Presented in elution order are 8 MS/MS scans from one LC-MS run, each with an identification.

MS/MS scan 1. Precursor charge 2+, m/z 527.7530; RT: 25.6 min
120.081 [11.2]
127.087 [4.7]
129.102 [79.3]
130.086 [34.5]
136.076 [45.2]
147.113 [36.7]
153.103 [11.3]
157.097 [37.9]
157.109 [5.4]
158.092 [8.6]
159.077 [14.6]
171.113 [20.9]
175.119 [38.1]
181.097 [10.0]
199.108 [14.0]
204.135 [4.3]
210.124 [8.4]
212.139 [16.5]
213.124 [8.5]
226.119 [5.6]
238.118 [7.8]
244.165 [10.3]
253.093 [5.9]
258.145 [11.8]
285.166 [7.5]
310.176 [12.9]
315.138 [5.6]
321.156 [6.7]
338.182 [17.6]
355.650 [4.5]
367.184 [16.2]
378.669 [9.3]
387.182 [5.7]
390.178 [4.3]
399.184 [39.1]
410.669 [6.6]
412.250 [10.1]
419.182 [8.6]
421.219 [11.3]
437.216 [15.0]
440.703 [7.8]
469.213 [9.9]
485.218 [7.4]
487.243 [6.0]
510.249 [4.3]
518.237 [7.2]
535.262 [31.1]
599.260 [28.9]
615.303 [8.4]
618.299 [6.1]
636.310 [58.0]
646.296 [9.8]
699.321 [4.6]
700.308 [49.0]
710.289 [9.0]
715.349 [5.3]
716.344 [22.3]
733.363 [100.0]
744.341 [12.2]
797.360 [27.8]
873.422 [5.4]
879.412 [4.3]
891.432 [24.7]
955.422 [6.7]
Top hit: VGTPTNM[+15.9949]YR
Certainty: almost certain
Peak labels: 129.102: a2 | 136.076: immonium Y | 157.097: b2 | 157.109: y1-H2O | 158.092: y1-NH3 | 175.119: y1 | 258.145: b3 | 321.156: y2-NH3 | 338.182: y2 | 367.184: y6-CH4SO++ | 390.178: y6-H2O++ | 399.184: y6++ | 421.219: y3-CH4SO | 440.703: y7-H2O++ | 469.213: y8-H2O++ | 485.218: y3 | 535.262: y4-CH4SO | 599.260: y4 | 636.310: y5-CH4SO | 700.308: y5 | 733.363: y6-CH4SO | 797.360: y6 | 891.432: y8-CH4SO | 955.422: y8

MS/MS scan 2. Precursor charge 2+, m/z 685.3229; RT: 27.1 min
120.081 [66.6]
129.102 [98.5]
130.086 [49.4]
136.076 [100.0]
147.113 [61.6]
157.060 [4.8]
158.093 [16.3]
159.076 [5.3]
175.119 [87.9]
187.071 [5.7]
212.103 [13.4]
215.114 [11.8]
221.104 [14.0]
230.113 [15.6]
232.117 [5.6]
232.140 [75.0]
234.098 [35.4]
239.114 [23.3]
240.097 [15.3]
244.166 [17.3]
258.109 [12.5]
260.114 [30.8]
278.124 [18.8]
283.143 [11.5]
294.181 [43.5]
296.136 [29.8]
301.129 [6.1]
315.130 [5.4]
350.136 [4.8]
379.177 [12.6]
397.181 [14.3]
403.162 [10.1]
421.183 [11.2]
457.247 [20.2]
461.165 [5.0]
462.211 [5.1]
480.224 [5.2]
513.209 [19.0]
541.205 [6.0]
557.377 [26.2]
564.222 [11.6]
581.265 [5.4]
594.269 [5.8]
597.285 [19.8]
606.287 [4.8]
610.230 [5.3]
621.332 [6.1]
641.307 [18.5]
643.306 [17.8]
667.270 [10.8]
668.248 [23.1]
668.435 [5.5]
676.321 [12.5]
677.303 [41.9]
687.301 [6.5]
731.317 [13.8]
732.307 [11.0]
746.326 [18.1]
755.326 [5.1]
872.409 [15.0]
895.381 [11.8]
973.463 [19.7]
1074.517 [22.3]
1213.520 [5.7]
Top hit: GTHTTTQGEYFK
Certainty: almost certain
Peak labels: 120.081: immonium F | 129.102: y1-H2O | 130.086: y1-NH3 | 136.076: immonium Y | 147.113: y1 | 159.076: b2 | 187.071: int(GE) | 212.103: int(TQ-H2O) | 221.104: int(TH-H2O) | 230.113: int(TQ) | 239.114: int(TH) | 278.124: b3-H2O | 294.181: y2 | 296.136: b3 | 315.130: int(QGE) | 350.136: int(GEY) | 379.177: b4-H2O | 397.181: b4 | 457.247: y3 | 480.224: b5-H2O | 581.265: b6-H2O | 597.285: y10-H2O++ | 606.287: y10++ | 643.306: y5 | 676.321: parent-H2O++ | 872.409: y7 | 973.463: y8 | 1074.517: y9

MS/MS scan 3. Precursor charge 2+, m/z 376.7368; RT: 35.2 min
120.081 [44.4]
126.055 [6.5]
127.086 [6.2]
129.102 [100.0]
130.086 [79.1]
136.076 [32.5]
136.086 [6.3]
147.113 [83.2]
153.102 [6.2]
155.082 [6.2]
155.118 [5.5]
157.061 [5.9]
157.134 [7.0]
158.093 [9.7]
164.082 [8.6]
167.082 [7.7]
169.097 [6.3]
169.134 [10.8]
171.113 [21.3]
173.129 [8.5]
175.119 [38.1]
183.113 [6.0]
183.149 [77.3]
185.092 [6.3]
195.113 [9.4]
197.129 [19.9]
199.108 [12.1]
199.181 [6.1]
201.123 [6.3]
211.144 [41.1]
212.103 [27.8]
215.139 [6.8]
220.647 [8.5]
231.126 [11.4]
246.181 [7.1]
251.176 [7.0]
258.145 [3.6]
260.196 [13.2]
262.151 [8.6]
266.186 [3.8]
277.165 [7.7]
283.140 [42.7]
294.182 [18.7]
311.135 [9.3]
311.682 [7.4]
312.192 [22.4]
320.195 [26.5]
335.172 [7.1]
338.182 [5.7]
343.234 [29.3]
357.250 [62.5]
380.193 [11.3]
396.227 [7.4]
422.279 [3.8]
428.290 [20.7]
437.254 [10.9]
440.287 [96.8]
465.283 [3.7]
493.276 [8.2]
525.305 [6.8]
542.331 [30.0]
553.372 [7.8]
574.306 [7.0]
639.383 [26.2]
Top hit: LPNAPIK
Certainty: almost certain
Peak labels: 129.102: y1-H2O | 130.086: y1-NH3 | 147.113: y1 | 183.149: a2 | 211.144: b2 | 260.196: y2 | 283.140: int(PNA) | 311.682: y6-NH3++ | 320.195: y6++ | 357.250: y3 | 380.193: int(PNAP) | 396.227: b4 | 428.290: y4 | 465.283: a5 | 493.276: b5 | 525.305: y5-NH3 | 542.331: y5 | 639.383: y6

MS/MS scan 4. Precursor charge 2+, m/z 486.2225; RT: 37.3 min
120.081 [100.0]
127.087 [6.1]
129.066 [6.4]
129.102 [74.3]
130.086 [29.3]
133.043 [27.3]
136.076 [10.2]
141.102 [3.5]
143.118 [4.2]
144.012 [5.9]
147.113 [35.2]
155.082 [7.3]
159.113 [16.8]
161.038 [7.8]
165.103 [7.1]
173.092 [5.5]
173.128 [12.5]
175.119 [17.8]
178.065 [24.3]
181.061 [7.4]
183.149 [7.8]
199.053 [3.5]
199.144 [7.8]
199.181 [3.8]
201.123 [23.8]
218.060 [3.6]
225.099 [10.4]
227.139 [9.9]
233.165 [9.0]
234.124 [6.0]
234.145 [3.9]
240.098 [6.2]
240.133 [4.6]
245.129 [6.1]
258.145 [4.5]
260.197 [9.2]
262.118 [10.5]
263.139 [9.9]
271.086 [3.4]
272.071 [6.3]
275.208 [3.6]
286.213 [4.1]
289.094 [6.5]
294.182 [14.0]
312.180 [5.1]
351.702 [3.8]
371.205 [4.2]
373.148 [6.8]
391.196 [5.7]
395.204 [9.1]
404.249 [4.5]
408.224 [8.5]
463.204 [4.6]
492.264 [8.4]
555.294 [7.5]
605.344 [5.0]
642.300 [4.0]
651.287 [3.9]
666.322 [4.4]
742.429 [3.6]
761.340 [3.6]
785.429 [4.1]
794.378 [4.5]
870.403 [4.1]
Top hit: C[+57.0215]QQFNFK
Certainty: almost certain
Peak labels: 120.081: immonium F | 129.102: y1-H2O | 130.086: y1-NH3 | 133.043: a1 | 147.113: y1 | 271.086: b2-H2O | 272.071: b2-NH3 | 289.094: b2 | 294.182: y2 | 391.196: y3-NH3 | 408.224: y3 | 555.294: y4 | 666.322: y5-NH3 | 794.378: y6-NH3

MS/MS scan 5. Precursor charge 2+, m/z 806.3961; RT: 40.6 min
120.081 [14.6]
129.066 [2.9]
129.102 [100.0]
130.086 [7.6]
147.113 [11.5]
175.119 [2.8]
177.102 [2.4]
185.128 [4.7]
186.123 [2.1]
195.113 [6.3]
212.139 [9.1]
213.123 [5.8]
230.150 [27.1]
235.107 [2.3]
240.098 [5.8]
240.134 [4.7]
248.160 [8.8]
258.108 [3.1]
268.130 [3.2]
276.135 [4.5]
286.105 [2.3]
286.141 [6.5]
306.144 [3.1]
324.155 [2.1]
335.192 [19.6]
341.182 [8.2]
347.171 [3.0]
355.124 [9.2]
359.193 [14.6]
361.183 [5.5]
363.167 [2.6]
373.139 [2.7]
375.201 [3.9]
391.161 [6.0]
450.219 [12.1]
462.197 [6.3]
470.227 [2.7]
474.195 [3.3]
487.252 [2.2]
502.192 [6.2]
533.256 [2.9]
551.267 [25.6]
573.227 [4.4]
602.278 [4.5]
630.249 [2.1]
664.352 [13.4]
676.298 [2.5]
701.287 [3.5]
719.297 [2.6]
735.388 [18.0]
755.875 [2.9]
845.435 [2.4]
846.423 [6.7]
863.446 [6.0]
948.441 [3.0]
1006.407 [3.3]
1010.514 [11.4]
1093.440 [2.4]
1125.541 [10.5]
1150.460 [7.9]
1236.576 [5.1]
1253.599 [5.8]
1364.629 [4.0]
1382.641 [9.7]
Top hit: TKEQDFQALTDSTK
Certainty: almost certain
Peak labels: 120.081: immonium F | 129.102: y1-H2O | 130.086: y1-NH3 | 147.113: y1 | 185.128: int(AL) | 212.139: b2-H2O | 213.123: b2-NH3 | 230.150: b2 | 240.098: int(EQ-H2O) | 248.160: y2 | 258.108: int(EQ) | 276.135: int(FQ) | 335.192: y3 | 341.182: b3-H2O | 347.171: int(FQA) | 359.193: b3 | 391.161: int(QDF) | 450.219: y4 | 462.197: int(DFQA) | 470.227: b4-NH3 | 487.252: b4 | 533.256: y5-H2O | 551.267: y5 | 602.278: b5 | 664.352: y6 | 735.388: y7 | 755.875: y13++ | 845.435: y8-H2O | 846.423: y8-NH3 | 863.446: y8 | 948.441: b8 | 1010.514: y9 | 1125.541: y10 | 1236.576: y11-NH3 | 1253.599: y11 | 1364.629: b12 | 1382.641: y12

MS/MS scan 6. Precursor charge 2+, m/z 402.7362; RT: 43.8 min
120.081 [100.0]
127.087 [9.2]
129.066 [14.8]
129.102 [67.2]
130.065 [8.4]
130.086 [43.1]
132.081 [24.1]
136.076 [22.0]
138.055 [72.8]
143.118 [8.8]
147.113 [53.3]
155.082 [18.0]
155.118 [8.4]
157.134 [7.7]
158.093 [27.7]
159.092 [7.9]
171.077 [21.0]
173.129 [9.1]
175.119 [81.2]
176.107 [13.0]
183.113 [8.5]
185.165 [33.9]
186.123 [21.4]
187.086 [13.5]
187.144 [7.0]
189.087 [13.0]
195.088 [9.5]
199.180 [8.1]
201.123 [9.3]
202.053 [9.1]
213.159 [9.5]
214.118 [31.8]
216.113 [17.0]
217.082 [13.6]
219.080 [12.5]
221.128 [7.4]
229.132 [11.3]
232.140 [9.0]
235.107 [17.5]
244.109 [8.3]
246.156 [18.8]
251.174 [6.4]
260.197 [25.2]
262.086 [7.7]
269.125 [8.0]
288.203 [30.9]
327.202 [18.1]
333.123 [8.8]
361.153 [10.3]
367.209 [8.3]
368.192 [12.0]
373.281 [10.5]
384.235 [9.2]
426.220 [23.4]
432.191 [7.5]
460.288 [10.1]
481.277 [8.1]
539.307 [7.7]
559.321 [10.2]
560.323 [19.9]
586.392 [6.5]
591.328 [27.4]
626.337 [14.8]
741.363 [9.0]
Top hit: AM[+15.9949]NVIIK
Certainty: highly likely
Peak labels: 129.102: y1-H2O | 130.086: y1-NH3 | 147.113: y1 | 155.082: b2-CH4SO | 219.080: b2 | 260.197: y2 | 269.125: b3-CH4SO | 333.123: b3 | 368.192: b4-CH4SO | 373.281: y3 | 432.191: b4 | 481.277: b5-CH4SO | 586.392: y5

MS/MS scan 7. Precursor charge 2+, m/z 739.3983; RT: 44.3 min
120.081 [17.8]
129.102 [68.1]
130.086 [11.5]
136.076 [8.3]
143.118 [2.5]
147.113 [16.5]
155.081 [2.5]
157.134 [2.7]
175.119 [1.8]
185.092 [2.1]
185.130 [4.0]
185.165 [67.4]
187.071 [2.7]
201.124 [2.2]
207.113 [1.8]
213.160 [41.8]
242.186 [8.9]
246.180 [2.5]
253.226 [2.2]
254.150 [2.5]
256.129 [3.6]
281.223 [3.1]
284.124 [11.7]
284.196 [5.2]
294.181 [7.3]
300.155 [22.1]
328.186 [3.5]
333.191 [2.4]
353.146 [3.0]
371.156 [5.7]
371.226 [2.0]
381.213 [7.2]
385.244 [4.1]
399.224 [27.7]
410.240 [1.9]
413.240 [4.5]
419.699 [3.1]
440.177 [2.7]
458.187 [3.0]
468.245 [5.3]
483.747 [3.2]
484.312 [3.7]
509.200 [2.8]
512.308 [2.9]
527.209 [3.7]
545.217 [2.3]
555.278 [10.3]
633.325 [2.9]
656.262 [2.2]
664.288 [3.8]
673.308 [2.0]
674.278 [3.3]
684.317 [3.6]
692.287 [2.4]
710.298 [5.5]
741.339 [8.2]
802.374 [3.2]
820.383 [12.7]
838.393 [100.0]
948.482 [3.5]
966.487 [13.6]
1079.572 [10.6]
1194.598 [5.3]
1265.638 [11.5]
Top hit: VIADLKPGESSSFK
Certainty: almost certain
Peak labels: 120.081: immonium F | 129.102: y1-H2O | 130.086: y1-NH3 | 147.113: y1 | 155.081: int(PG) | 157.134: int(IA-CO) | 185.130: int(IA) | 185.165: a2 | 187.071: int(AD) | 213.160: b2 | 242.186: int(LK) | 284.124: int(PGE) | 284.196: b3 | 294.181: y2 | 300.155: int(IAD) | 371.156: int(PGES) | 371.226: a4 | 381.213: y3 | 399.224: b4 | 413.240: int(IADL) | 419.699: y8++ | 458.187: int(PGESS) | 468.245: y4 | 483.747: y9++ | 484.312: a5 | 512.308: b5 | 545.217: int(PGESSS) | 555.278: y5 | 633.325: y12++ | 684.317: y6 | 741.339: y7 | 820.383: y8-H2O | 838.393: y8 | 948.482: y9-H2O | 966.487: y9 | 1079.572: y10 | 1194.598: y11 | 1265.638: y12

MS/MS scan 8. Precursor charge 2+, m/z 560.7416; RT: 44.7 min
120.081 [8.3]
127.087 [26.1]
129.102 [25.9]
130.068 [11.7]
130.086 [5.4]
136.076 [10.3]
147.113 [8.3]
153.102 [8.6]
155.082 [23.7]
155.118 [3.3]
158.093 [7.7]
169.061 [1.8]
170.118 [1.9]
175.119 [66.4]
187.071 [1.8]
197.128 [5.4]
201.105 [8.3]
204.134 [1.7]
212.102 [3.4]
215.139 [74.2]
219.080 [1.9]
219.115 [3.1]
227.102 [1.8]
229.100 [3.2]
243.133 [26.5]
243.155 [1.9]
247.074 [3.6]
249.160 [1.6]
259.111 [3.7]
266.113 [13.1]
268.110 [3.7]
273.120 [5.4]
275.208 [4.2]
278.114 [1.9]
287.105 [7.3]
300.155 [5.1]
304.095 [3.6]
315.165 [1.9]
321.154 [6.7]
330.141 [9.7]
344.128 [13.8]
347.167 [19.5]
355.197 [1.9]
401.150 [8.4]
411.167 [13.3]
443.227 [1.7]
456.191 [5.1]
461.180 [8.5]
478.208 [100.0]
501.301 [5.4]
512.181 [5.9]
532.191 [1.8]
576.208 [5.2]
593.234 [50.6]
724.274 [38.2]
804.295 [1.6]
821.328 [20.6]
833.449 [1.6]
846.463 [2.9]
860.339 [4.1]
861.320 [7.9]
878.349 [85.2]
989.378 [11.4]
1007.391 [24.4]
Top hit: IEGPMDMGDR
Certainty: almost certain
Peak labels: 127.087: int(GP-CO) | 155.082: int(GP) | 158.093: y1-NH3 | 169.061: int(EG-H2O) | 175.119: y1 | 187.071: int(EG) | 201.105: int(PM-CO) | 215.139: a2 | 219.080: int(MD-CO) | 229.100: int(PM) | 243.133: b2 | 247.074: int(MD) | 273.120: y2-NH3 | 300.155: b3 | 304.095: int(DMG) | 330.141: y3-NH3 | 344.128: int(PMD) | 347.167: y3 | 401.150: int(GPMD) | 411.167: y7++ | 461.180: y4-NH3 | 478.208: y4 | 532.191: int(PMDMG) | 576.208: y5-NH3 | 593.234: y5 | 724.274: y6 | 804.295: y7-NH3 | 821.328: y7 | 860.339: y8-H2O | 861.320: y8-NH3 | 878.349: y8 | 989.378: y9-H2O | 1007.391: y9

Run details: The biological source of the sample is Treponema denticola ATCC 35405. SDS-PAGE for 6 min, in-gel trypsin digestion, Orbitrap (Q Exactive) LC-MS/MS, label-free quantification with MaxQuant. Sample details: strain: ATCC 35405. Protein cleavage by trypsin. Instrument: Q Exactive.